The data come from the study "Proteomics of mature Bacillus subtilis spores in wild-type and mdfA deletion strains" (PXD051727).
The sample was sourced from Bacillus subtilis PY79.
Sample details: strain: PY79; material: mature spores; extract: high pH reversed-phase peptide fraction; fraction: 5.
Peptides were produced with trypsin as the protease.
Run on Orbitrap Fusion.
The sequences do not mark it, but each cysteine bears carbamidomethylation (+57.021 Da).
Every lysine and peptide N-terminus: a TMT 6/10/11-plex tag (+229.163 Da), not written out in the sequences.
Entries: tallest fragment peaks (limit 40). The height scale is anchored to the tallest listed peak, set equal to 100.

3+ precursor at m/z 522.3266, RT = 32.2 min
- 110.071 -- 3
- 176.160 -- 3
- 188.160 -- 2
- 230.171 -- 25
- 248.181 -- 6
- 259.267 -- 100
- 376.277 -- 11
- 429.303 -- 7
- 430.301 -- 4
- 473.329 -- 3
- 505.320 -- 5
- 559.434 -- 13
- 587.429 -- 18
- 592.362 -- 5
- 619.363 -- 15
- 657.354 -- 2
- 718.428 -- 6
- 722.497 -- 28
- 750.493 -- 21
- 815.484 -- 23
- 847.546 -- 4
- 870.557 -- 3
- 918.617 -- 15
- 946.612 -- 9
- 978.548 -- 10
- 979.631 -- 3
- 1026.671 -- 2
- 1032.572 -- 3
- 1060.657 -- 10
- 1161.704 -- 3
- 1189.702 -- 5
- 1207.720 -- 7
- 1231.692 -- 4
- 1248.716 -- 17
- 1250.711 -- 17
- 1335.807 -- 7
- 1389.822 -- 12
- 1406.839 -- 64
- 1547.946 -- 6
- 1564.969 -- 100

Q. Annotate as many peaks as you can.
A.
376.277: y1
505.320: y2
619.363: y3
718.428: y4
815.484: y5
978.548: y6
587.429: b1
750.493: b2
847.546: b3
946.612: b4
1060.657: b5
1189.702: b6
559.434: a1
722.497: a2
918.617: a4
1161.704: a6
1564.969: p
230.171: cleaved tag

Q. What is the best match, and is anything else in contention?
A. KYPVNEK
Reliability: 99%
Alternative assignments: none close

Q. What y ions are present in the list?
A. y1, y2, y3, y4, y5 and y6.

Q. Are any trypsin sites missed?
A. Count: 1. Location: after K1.